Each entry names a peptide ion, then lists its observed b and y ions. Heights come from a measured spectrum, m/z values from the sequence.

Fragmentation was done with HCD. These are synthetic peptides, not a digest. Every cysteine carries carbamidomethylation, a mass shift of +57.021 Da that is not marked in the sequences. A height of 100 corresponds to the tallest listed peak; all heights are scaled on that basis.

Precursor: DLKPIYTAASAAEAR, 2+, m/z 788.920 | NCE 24
1220.6270;100 "y12"
674.8646;34 "y13++"
610.8171;26 "y12++"
731.4066;19 "y14++"
357.2133;15 "b3"
847.4268;14 "y9"
1010.4902;12 "y10"
246.1561;10 "y2"
746.3792;8 "y8"
567.3501;7 "b5"
730.4134;5 "b6"
229.1183;4 "b2"
454.2660;4 "b4"
604.3049;4 "y6"
1123.5742;4 "y11"
175.1190;1 "y1"
446.2358;1 "y4"
517.2729;1 "y5"
601.8244;1 "b12++"
666.3457;1 "b13++"
831.4611;1 "b7"

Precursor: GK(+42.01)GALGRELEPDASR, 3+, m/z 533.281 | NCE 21
685.8548;100 "y13++"
527.2880;37 "b10++"
545.2678;18 "y5"
228.1343;16 "b2"
657.3441;13 "y12++"
273.1375;11 "y5++"
621.8255;11 "y11++"
565.2834;10 "y10++"
1053.5687;5 "b10"
285.1557;4 "b3"
462.7667;4 "b9++"
674.3104;4 "y6"
333.1881;2 "y3"
356.1928;2 "b4"
469.2769;2 "b5"
406.2247;1 "b8++"
924.5261;1 "b9"

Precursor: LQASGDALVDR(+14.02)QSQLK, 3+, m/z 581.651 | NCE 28
751.4021;100 "y14++"
242.1499;28 "b2"
715.8835;27 "y13++"
586.3433;15 "y10++"
672.3675;13 "y12++"
888.4897;12 "y7"
987.5582;9 "y8"
313.1870;7 "b3"
815.4314;7 "y15++"
147.1128;4 "y1"
444.7485;4 "y7++"
773.4628;4 "y6"
550.8248;3 "y9++"
260.1969;2 "y2"
494.2827;2 "y8++"
643.8568;2 "y11++"
387.2350;1 "y6++"

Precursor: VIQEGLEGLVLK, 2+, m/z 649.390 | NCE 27
957.5615;100 "y9"
1085.6201;96 "y10"
828.5189;95 "y8"
543.3137;69 "y10++"
213.1598;63 "b2"
260.1969;51 "y2"
529.3708;51 "y5"
658.4134;51 "y6"
341.2183;45 "b3"
359.2653;28 "y3"
147.1128;24 "y1"
939.5146;20 "b9"
470.2609;17 "b4"
771.4974;16 "y7"
599.8557;13 "y11++"
826.4305;11 "b8"
527.2824;9 "b5"
1038.5830;7 "b10"
472.3493;5 "y4"
769.4091;4 "b7"
1198.7042;4 "y11"
414.7631;3 "y8++"
386.2524;1 "y7++"

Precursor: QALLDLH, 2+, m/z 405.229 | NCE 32
156.0768;100 "y1"
269.1608;40 "y2"
497.2718;28 "y4"
384.1878;25 "y3"
610.3559;10 "y5"
200.1030;4 "b2"
681.3930;3 "y6"
313.1870;2 "b3"
654.3821;2 "b6"

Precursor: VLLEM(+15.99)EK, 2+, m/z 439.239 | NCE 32
665.3174;100 "y5"
213.1598;34 "b2"
778.4015;29 "y6"
552.2334;28 "y4"
423.1908;24 "y3"
602.3218;14 "b5"
276.1554;7 "y2"
147.1128;4 "y1"
333.1624;3 "y5++"
389.7044;2 "y6++"

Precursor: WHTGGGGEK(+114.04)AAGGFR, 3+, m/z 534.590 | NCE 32
507.2674;100 "y5"
578.3045;96 "y6"
436.2303;58 "y4"
324.1455;52 "b2"
782.3217;19 "b8"
410.7249;13 "y7++"
175.1190;11 "y1"
639.8129;10 "y13++"
653.2791;10 "b7"
425.1932;9 "b3"
379.2088;8 "y3"
532.2676;7 "y10++"
560.7783;6 "y11++"
589.2891;6 "y12++"
596.2576;6 "b6"
820.4424;6 "y7"
512.7334;5 "b9++"
708.3423;5 "y14++"
539.2361;4 "b5"
482.2146;3 "b4"
322.1874;2 "y2"
548.2520;2 "b10++"
583.7705;1 "b11++"
949.4850;1 "y8"
1006.5065;1 "y9"
1063.5280;1 "y10"
1177.5708;1 "y12"

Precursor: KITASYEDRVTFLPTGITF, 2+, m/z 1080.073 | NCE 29
635.3399;100 "y6"
947.0095;71 "b17++"
890.4674;58 "b16++"
997.5333;39 "b18++"
762.9065;32 "b13++"
1524.8057;22 "b13"
267.1339;19 "y2"
748.4240;18 "y7"
861.9567;16 "b15++"
706.3644;8 "b12++"
811.4329;8 "b14++"
1411.7216;8 "b12"
908.4360;6 "b8"
1163.6055;6 "b10"
1264.6532;6 "b11"
166.0863;5 "y1"
242.1863;5 "b2"
343.2340;5 "b3"
414.2711;5 "b4"
1251.7096;4 "y11"
664.3665;3 "b6"
793.4091;3 "b7"
501.3031;2 "b5"

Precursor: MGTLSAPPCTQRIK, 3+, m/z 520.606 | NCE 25
579.3084;100 "y10++"
500.2738;93 "y8++"
714.8850;68 "y13++"
635.8505;44 "y11++"
535.7924;28 "y9++"
686.3743;25 "y12++"
290.1169;19 "b3"
189.0692;13 "b2"
999.5404;10 "y8"
902.4877;6 "y7"
451.7475;3 "y7++"
645.4042;3 "y5"
147.1128;2 "y1"
403.2010;2 "b4"
650.8105;2 "b12++"
490.2330;1 "b5"
805.4349;1 "y6"
1157.6095;1 "y10"

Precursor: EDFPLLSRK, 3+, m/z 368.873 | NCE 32
503.3300;100 "y4"
616.4141;64 "y5"
357.2371;59 "y6++"
390.2459;40 "y3"
713.4669;17 "y6"
308.7107;7 "y5++"
245.0768;5 "b2"
252.1686;4 "y4++"
430.7713;3 "y7++"
147.1128;2 "y1"
195.6266;2 "y3++"
303.2139;2 "y2"
392.1452;2 "b3"

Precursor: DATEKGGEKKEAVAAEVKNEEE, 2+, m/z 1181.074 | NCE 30
1107.5479;100 "b21++"
1043.0266;84 "b20++"
857.4363;73 "b17++"
648.2835;68 "y5"
921.4838;60 "b18++"
1123.5609;45 "y21++"
978.5052;41 "b19++"
747.3519;40 "y6"
1018.4688;37 "y9"
807.9021;36 "b16++"
972.9973;34 "y18++"
947.4316;24 "y8"
876.3945;22 "y7"
788.3421;21 "b8"
1343.6802;20 "b13"
1044.5320;16 "b10"
1088.0424;16 "y20++"
916.4371;14 "b9"
1173.5746;13 "b11"
1188.5742;12 "y11"
602.2780;11 "b6"
1037.5186;11 "y19++"
1244.6117;11 "b12"
417.1616;10 "b4"
520.1885;10 "y4"
288.1190;9 "b3"
1117.5371;9 "y10"
743.3808;8 "b15++"
1414.7173;8 "b14"
908.9498;7 "y17++"
1317.6168;7 "y12"
1445.7118;6 "y13"
659.2995;5 "b7"
1485.7544;5 "b15"
187.0713;3 "b2"
545.2566;3 "b5"
672.3437;3 "b13++"
707.8622;3 "b14++"

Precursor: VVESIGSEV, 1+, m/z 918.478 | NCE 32
199.1441;100 "b2"
415.2187;62 "b4"
328.1867;40 "b3"
504.2664;18 "y5"
247.1288;10 "y2"
391.1823;10 "y4"
591.2985;10 "y6"
334.1609;8 "y3"
528.3028;6 "b5"
585.3243;6 "b6"
672.3563;6 "b7"
801.3989;5 "b8"